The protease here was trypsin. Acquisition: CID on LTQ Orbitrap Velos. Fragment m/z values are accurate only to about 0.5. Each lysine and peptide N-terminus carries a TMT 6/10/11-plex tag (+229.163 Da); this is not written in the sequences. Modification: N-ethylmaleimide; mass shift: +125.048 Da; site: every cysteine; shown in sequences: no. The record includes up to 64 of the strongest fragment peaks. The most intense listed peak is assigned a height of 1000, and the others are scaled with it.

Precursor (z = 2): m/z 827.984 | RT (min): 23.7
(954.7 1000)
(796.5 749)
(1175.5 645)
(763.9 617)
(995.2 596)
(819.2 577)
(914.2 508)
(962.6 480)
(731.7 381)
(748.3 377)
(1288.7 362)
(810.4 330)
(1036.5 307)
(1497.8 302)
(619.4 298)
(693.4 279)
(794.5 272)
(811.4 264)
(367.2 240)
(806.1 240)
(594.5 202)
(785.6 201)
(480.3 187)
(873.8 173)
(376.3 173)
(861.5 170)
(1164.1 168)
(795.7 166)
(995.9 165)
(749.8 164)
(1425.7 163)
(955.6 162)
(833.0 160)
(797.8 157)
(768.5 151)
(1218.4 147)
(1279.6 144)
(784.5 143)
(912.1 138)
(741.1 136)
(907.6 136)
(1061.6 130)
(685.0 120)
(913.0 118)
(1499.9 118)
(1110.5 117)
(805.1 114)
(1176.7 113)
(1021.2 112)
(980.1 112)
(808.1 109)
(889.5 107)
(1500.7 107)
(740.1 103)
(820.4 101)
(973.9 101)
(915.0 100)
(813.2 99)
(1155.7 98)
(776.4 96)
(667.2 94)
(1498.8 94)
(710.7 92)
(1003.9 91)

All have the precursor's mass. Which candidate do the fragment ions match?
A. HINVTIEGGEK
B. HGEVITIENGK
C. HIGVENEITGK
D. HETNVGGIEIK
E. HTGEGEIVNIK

Which one? A, HINVTIEGGEK. b and y ions matched: 16 for A, 6 for B, 7 for C, 6 for D and 5 for E.

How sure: near certain
Ion assignments: y9 (1175.5) | prec-H2O++ (819.2) | y7 (962.6) | y5 (748.3) | y10 (1288.7) | b7 (1036.5) | y4 (619.4) | b4 (693.4) | b5 (794.5) | b1 (367.2) | b3 (594.5) | b2 (480.3) | y1 (376.3) | y6 (861.5) | b10 (1279.6) | b6 (907.6) | y8 (1061.6) | y9 isotope (1176.7) | b6-H2O (889.5) | b5-H2O (776.4)